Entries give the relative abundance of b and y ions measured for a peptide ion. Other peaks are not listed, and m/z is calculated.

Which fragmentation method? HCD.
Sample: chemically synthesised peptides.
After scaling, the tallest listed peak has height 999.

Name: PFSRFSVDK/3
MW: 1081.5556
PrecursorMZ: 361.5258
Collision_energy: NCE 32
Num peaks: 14
147.113 999 y1
244.634 32 b4++
245.128 49 b2
262.140 416 y2
318.169 43 b5++
361.685 75 b6++
419.725 168 y7++
448.240 60 y4
488.262 34 b4
493.259 296 y8++
595.309 68 y5
722.362 91 b6
751.410 43 y6
838.442 99 y7

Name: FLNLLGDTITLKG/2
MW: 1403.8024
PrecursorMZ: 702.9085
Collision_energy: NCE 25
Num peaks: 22
204.134 134 y2
261.160 285 b2
317.218 51 y3
375.203 574 b3
418.266 121 y4
488.287 334 b4
531.350 30 y5
572.832 27 y11++
629.374 14 y12++
632.398 65 y6
658.392 13 b6
747.425 83 y7
773.419 12 b7
804.446 999 y8
874.467 14 b8
917.530 663 y9
987.551 11 b9
1030.614 172 y10
1088.599 16 b10
1144.657 432 y11
1201.683 6 b11
1257.741 21 y12

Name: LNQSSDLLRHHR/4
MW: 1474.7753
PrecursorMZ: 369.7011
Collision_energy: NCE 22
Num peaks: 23
156.593 47 y2++
175.119 173 y1
225.122 10 y3++
228.134 181 b2
277.840 198 y6+++
303.173 68 y4++
312.178 50 y2
316.182 53 y7+++
345.193 104 y8+++
356.193 55 b3
359.715 428 y5++
374.204 193 y9+++
416.257 623 y6++
416.890 108 y10+++
443.225 509 b4
449.237 251 y3
454.904 220 y11+++
473.770 774 y7++
517.286 674 y8++
530.257 13 b5
560.802 999 y9++
624.831 79 y10++
645.284 29 b6

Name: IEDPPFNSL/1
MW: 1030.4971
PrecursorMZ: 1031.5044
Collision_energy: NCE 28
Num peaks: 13
243.134 3 b2
333.177 11 y3
358.161 25 b3
455.214 25 b4
480.245 6 y4
552.266 33 b5
577.298 138 y5
674.351 999 y6
699.335 81 b6
789.378 109 y7
813.378 122 b7
900.410 82 b8
918.420 3 y8

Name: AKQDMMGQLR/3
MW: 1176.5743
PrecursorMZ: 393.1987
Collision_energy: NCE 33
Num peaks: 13
175.119 360 y1
200.139 106 b2
222.116 27 b4++
288.203 155 y2
302.665 9 y5++
328.198 42 b3
416.262 94 y3
443.225 193 b4
473.283 999 y4
574.265 67 b5
604.324 301 y5
735.364 14 y6
850.391 12 y7

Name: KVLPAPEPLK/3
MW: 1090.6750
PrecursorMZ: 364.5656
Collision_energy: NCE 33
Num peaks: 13
147.113 386 y1
179.128 22 y3++
219.657 17 b4++
228.171 53 b2
260.197 207 y2
292.176 215 y5++
341.255 873 b3
357.250 999 y3
438.307 253 b4
486.292 87 y4
509.345 241 b5
583.345 295 y5
654.382 21 y6

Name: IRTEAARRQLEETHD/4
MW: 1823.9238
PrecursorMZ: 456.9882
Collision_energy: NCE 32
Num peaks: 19
134.045 252 y1
250.645 40 b4++
270.192 47 b2
271.104 164 y2
318.858 84 b8+++
361.544 37 b9+++
371.240 35 b3
372.151 106 y3
442.253 124 b11+++
442.557 187 y11+++
477.783 41 b8++
485.267 512 b12+++
500.283 149 b4
501.194 63 y4
518.950 999 b13+++
564.636 191 b14+++
571.320 94 b5
630.237 51 y5
727.397 42 b12++

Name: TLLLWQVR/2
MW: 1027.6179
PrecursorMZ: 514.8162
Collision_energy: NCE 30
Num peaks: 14
175.119 52 y1
215.139 575 b2
274.187 37 y2
294.666 15 y4++
328.223 230 b3
351.208 16 y5++
402.246 108 y3
407.750 18 y6++
441.307 22 b4
588.325 658 y4
627.386 6 b5
701.409 661 y5
814.493 999 y6
927.577 22 y7

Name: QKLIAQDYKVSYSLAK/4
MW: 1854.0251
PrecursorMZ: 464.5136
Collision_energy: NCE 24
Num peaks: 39
147.113 113 y1
166.121 8 y3++
209.637 40 y4++
218.150 130 y2
242.168 9 b4++
257.161 12 b2
277.687 84 b5++
291.168 25 y5++
331.234 99 y3
334.684 23 y6++
341.716 61 b6++
370.245 69 b3
384.219 25 y7++
391.877 18 y10+++
396.564 9 b10+++
399.229 59 b7++
418.266 311 y4
434.563 111 y11+++
448.266 127 y8++
458.242 125 y12+++
483.329 87 b4
529.798 565 y9++
533.631 14 y14+++
544.809 19 b9++
554.366 113 b5
570.314 13 b15+++
576.329 146 y15+++
581.329 125 y5
587.311 999 y10++
637.859 67 b11++
651.340 520 y11++
668.361 224 y6
686.859 398 y12++
743.401 85 y13++
762.906 27 b13++
767.430 164 y7
799.943 70 y14++
895.525 29 y8
1058.588 11 y9